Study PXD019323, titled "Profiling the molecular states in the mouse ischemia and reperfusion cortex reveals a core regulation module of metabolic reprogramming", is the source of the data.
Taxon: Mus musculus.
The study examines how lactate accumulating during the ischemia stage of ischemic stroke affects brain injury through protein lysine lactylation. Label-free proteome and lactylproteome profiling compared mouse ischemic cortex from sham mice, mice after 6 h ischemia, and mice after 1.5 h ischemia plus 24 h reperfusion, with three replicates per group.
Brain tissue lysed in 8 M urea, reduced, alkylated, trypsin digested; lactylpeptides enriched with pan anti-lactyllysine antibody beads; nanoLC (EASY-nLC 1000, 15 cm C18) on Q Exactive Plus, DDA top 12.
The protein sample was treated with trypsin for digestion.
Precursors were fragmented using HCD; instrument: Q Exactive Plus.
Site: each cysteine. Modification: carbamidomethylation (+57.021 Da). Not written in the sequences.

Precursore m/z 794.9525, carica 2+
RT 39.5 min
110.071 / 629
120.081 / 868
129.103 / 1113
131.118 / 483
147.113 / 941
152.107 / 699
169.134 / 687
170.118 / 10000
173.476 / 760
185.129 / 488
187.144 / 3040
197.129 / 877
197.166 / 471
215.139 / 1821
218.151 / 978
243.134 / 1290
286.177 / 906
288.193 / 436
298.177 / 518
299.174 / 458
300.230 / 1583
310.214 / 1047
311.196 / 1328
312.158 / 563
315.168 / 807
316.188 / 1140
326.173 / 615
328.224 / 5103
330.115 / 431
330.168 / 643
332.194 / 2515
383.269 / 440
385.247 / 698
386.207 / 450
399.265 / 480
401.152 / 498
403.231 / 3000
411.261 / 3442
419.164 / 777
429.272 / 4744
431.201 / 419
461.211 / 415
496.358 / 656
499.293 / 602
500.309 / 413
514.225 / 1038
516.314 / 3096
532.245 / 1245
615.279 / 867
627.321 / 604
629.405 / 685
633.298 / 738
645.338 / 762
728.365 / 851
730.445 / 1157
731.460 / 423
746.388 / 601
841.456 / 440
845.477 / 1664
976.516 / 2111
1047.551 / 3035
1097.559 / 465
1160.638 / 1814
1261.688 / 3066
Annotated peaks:
y1+ +K: 147.113
y2+ +A: 218.151
y3+ +N: 332.194
y4+ +A: 403.231
y5+ +L: 516.314
y6+ +I: 629.405
y7+ +T: 730.445
y8+ +D: 845.477
y9+ +M: 976.516
y10+ +A: 1047.551
y11+ +L: 1160.638
y12+ +T: 1261.688
b2+ +LK(hib): 328.224
b3+ +T: 429.272
y1-H2O+: 129.103
y3-NH3+: 315.168
y4-NH3+: 386.207
y5-NH3+: 499.293
b2-H2O+: 310.214
b2-NH3+: 311.196
b3-H2O+: 411.261
b7-H2O+: 841.456
a2+: 300.230
internal LA: 185.129
internal TL-CO: 187.144
internal TL-H2O: 197.129
internal TL: 215.139
internal TLA: 286.177
internal K(hib)T-CO: 288.193
internal K(hib)T-H2O: 298.177
internal LAN: 299.174
internal DTI-H2O: 312.158
internal K(hib)T: 316.188
internal DTI: 330.168
internal AMDT: 419.164
internal LAMD: 431.201
internal MDTI: 461.211
internal K(hib)TLA: 500.309
Putative peptide: LK(hib)TLAMDTILANAK 90%
Calculated mass: 1587.8906 Da; Precursor error: -0.1 ppm; Matched intensity: 68%; Bonds covered: 12 of 13; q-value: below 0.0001; Species: Mus musculus; Precursor neutral mass: 1587.890 Da; Order not shown by the fragments: L1-K2